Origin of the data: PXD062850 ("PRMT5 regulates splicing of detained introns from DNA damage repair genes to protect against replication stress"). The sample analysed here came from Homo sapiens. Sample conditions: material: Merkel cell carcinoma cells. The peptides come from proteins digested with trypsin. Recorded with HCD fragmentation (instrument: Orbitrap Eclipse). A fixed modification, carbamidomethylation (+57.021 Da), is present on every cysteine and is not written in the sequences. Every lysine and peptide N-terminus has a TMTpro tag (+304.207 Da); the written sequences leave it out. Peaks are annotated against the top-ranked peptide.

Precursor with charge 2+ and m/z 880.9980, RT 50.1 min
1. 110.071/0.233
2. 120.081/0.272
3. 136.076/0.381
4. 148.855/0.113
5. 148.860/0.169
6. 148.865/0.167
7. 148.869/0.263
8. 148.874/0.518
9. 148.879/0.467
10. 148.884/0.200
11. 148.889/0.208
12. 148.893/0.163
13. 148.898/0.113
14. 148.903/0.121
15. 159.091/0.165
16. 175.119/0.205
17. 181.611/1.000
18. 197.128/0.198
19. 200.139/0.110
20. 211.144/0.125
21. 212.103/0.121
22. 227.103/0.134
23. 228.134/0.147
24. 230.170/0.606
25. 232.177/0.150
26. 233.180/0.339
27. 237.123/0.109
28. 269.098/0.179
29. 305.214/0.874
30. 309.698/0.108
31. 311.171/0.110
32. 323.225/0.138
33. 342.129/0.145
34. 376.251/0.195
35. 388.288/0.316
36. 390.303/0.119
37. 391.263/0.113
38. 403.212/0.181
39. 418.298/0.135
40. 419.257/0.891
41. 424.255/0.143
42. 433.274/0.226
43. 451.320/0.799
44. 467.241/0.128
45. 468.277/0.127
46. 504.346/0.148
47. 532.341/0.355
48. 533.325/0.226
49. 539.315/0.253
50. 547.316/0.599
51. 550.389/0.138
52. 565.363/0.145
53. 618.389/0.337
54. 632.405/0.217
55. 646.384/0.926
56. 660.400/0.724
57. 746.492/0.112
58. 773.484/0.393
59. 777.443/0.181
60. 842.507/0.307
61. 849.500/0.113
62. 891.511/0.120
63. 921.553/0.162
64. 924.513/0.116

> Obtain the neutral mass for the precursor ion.
Evaluating 2 × (m/z − 1.00728) gives 1759.981 Da.

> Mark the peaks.
419.257	b1+
305.214	intact tag
451.320	y1+
660.400	b3+
773.484	b4+
532.341	b2+
120.081	Imm-F
632.405	a3+
777.443	y4-CH4SO+
504.346	a2+
565.363	y2+
924.513	y5-CH4SO+
391.263	a1+

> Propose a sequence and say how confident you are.
NLQLFM(+15.99)ENK, 99%

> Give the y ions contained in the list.
y1 and y2.

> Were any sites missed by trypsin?
Missed sites: 0.

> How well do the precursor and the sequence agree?
Calculated m/z 880.9967 implies an error of +1.5 ppm.